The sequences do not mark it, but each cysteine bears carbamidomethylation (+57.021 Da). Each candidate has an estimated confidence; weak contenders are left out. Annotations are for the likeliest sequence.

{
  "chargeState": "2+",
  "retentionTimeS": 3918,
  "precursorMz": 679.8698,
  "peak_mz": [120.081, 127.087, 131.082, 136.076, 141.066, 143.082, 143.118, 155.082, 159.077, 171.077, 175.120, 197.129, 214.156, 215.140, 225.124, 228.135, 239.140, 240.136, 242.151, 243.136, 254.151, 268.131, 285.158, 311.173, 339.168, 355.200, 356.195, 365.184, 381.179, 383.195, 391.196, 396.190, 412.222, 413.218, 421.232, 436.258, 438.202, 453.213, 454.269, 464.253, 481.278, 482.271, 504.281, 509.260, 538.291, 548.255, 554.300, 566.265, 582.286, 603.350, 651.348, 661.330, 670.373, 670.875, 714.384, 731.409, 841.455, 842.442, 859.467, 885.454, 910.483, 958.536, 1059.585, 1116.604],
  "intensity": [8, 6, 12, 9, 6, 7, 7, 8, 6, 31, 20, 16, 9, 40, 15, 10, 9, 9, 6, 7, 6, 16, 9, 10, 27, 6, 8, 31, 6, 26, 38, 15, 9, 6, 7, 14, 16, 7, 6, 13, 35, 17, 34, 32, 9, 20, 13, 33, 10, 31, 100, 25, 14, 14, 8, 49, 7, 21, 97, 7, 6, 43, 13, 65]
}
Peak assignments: 131.082 is GT-CO internal | 141.066 is GT-H2O internal | 159.077 is GT internal | 175.120 is y(1) | 215.140 is a(2) | 225.124 is b(2)-H2O | 228.135 is VQ internal | 243.136 is b(2) | 356.195 is VQQ internal | 383.195 is b(4)-H2O | 391.196 is y(3) | 421.232 is y(7)-H2O++ | 504.281 is y(4) | 603.350 is y(5) | 714.384 is y(6)-NH3 | 731.409 is y(6) | 841.455 is y(7)-H2O | 842.442 is y(7)-NH3 | 859.467 is y(7) | 958.536 is y(8) | 1059.585 is y(9) | 1116.604 is y(10)
Call: Q(+0.98)LGTVQQVISER
Posterior probability: 99%
Mods: deamidation on Q1
Molecular formula: C57H99N17O21
Mass error: +3.6 ppm
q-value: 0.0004
Source protein: Collagen alpha-3(VI) chain (COL6A3, P12111)
Protein positions: 1193-1204
Protein's organism: Homo sapiens
Residues the ladder does not order: Q1-L2, S10-E11

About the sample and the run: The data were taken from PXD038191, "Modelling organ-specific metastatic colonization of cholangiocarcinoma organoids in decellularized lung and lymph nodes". The sample originates from Homo sapiens. Conditions of this sample: material: decellularized lung tissue. Enzymatic digestion was performed using trypsin. Acquisition: HCD on Orbitrap Fusion Lumos.